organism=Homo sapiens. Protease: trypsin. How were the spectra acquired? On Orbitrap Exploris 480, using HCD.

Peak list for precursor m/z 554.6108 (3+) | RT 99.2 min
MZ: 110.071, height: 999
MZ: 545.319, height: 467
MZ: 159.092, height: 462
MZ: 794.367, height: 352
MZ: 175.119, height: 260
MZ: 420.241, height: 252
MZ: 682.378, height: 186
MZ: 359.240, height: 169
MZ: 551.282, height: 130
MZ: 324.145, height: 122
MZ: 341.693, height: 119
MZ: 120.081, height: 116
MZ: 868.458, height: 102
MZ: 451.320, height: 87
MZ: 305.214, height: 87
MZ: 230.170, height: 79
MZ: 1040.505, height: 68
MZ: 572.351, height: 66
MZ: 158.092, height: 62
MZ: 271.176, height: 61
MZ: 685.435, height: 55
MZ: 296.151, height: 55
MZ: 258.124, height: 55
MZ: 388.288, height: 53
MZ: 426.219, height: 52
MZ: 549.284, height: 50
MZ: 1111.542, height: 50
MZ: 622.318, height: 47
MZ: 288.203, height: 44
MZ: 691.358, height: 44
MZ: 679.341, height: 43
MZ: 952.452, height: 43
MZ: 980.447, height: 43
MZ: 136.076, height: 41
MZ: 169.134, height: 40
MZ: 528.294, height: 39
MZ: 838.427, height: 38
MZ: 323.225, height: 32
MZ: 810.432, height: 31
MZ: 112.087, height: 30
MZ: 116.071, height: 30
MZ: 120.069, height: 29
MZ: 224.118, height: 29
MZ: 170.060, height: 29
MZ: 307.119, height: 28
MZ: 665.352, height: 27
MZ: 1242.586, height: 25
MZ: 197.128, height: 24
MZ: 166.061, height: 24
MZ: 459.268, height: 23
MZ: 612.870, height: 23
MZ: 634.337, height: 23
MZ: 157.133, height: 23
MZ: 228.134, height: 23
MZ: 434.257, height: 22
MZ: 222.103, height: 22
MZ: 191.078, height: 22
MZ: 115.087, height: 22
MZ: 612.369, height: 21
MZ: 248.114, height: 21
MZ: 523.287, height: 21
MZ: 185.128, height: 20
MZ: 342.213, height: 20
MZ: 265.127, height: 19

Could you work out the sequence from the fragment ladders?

The precursor ion (m/z 554.6108, charge 3+) has a neutral mass of 1660.811 Da.

Series: y; read from: C-terminus; start: water plus a proton (19.018):
y1 175.119: +156.101 = R
y2 288.203: +113.084 = L/I
y3 359.240: +71.037 = A
y4 545.319: +186.079 = W
y5 682.378: +137.059 = H
y6 868.458: +186.080 = W
y8 1040.505: +172.047 = possibly D + G (order not shown)
y9 1111.542: +71.037 = A
y10 1242.586: +131.044 = M
The last y ion falls 419.23 short of MH+, which corresponds to D with the terminal +304.21

The b series goes from the N-terminus, and its starting value is a proton (1.007):
b1 420.241: +419.234 = D with the terminal +304.21
b2 551.282: +131.041 = M
b3 622.318: +71.036 = A
b4 679.341: +57.023 = G
b5 794.367: +115.026 = D
b6 980.447: +186.080 = W

matched_peptide = [TMTpro]-DMAGDWHWALR; calculated_mass = 1660.810 Da. Caveat: nothing in these steps tells L from I.

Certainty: secure, 99%
Peak annotations:
ion	m/z
imm. H	110.071
y4	545.319
imm. W	159.092
b5	794.367
y1	175.119
b1	420.241
y5	682.378
y3	359.240
b2	551.282
internal-WH	324.145
y5++	341.693
y6	868.458
intact tag	305.214
y8	1040.505
y1-NH3	158.092
y2-NH3	271.176
internal-WH-CO	296.151
internal-WA	258.124
y6-NH3++	426.219
y9	1111.542
b3	622.318
y2	288.203
b4	679.341
a6	952.452
b6	980.447
y4-NH3	528.294
imm. R-NH3	112.087
y5-NH3	665.352
y10	1242.586
internal-AL-CO	157.133
a2	523.287
internal-AL	185.128
y3-NH3	342.213